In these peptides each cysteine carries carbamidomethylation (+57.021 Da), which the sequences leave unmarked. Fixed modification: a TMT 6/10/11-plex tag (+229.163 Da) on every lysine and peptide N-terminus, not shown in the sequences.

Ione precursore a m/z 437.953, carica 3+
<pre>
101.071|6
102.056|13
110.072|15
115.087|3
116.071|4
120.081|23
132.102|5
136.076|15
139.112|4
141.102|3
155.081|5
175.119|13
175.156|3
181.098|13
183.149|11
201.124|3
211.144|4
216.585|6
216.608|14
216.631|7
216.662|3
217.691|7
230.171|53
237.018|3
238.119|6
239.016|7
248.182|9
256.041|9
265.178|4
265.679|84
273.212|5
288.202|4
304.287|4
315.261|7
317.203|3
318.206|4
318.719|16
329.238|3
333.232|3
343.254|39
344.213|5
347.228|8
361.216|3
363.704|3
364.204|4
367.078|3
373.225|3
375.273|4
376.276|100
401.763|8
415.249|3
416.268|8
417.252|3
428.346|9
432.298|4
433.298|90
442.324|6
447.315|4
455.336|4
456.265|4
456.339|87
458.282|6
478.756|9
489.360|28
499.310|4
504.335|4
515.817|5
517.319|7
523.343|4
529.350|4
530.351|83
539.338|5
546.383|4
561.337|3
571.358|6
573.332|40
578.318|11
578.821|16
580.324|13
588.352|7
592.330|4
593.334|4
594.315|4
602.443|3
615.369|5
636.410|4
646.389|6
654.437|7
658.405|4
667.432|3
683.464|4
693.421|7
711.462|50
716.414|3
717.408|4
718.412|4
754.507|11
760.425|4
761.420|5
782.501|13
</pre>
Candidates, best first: {"LIPTGAPGK": "99%"}
Theoretical neutral mass: 1310.8328 Da
Bond coverage: 7 of 8
From protein: non-specific serine/threonine protein kinase (Tnik, A0A0G2K490)
Protein's organism: Rattus norvegicus
Observed mass: 1310.837 Da
Residues whose order the peaks leave open: P3-T4
Annotated peaks: PG internal at 155.081, IP-CO internal at 183.149, IP internal at 211.144, whole tag at 230.171, y3 2+ at 265.679, a1 at 315.261, b1 at 343.254, y1 at 376.276, y2-NH3 at 416.268, a2 at 428.346, y2 at 433.298, b2 at 456.339, y3 at 530.351, b4 at 654.437, y5 at 658.405, a5 at 683.464, b5 at 711.462, a6 at 754.507, b6 at 782.501

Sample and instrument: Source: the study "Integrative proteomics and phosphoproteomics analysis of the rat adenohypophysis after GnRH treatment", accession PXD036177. The specimen is from Rattus norvegicus. Recorded for this sample: material: adenohypophysis; multiplexed conditions: negative control and GnRH (gonadorelin) treated. The digest was prepared with trypsin. Instrument: Q Exactive HF, HCD.